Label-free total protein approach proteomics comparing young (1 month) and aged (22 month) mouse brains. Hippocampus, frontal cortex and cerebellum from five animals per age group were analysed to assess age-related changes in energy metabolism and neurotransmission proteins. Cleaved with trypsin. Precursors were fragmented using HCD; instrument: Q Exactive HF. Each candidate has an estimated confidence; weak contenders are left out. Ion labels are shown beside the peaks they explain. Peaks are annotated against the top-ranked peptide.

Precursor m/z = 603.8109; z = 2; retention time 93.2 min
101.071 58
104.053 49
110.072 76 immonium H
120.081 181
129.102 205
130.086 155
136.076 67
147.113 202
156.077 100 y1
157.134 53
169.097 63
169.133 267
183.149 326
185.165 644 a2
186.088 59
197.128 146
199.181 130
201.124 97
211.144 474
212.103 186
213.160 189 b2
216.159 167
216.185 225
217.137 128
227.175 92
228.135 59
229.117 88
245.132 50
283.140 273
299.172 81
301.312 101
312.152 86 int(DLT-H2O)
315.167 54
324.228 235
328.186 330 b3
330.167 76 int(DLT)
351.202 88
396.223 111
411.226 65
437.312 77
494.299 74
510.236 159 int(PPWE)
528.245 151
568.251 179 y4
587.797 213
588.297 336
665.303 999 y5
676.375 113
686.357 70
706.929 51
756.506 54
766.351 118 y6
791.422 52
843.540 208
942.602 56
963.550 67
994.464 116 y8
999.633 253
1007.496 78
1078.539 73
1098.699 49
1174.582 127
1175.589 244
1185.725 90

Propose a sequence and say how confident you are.
#1 VIDLTPPWEH - high